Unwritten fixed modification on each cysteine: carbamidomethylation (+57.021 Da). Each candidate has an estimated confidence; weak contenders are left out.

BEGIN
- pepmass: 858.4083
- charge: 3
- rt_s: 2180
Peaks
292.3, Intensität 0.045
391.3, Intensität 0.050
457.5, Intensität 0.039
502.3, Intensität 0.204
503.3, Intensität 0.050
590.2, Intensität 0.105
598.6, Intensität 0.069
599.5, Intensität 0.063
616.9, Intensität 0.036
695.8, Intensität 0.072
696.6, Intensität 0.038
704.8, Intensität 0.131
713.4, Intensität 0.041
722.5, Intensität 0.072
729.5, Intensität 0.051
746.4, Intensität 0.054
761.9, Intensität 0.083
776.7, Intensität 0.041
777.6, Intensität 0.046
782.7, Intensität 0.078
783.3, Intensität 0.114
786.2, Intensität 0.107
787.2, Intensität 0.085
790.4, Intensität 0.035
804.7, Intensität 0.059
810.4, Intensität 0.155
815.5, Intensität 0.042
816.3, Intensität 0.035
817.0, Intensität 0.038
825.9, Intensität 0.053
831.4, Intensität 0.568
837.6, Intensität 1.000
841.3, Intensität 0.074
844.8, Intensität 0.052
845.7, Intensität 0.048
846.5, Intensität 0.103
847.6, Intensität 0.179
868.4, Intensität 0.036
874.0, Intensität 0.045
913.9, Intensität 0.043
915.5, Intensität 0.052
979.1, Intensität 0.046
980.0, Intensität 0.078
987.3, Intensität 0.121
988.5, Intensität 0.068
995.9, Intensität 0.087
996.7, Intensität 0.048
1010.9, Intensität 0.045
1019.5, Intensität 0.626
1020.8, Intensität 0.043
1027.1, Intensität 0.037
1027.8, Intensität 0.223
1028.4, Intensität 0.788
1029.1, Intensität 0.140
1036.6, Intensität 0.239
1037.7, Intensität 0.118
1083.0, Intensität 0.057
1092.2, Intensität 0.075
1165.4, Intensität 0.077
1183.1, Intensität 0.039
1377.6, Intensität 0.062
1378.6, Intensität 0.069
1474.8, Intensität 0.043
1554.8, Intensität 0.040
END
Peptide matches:
* LNYKPQEEYPDLSKHNN(+0.98)HM(+15.99)AK - 0.85
* LNYKPQEEYPDLSKHN(+0.98)NHM(+15.99)AK - 0.10
Monoisotopic mass: 2572.2016 Da; Error: +0.6 ppm; Share of listed intensity explained: 27%; Precursor neutral mass: 2572.203 Da
Assigned peaks (top candidate):
391.3  b(3)
502.3  y(4)
503.3  y(4) isotope
590.2  y(10)-H2O++ or y(10)-NH3++
704.8  y(12)++
786.2  b(19)+++ or y(13)++
868.4  y(7)
915.5  y(15)++
979.1  b(16)++
1028.4  y(17)++
1036.6  b(17)++
1092.2  y(18)++
1165.4  b(9)
1377.6  b(11)

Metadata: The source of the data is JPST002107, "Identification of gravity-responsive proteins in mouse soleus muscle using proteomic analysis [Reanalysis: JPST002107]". The sample analysed here came from Mus musculus. Proteolysis: trypsin. The instrument was LTQ Orbitrap Elite, and the fragmentation method was CID. Fragment masses are of low resolution, good to about 0.5 m/z.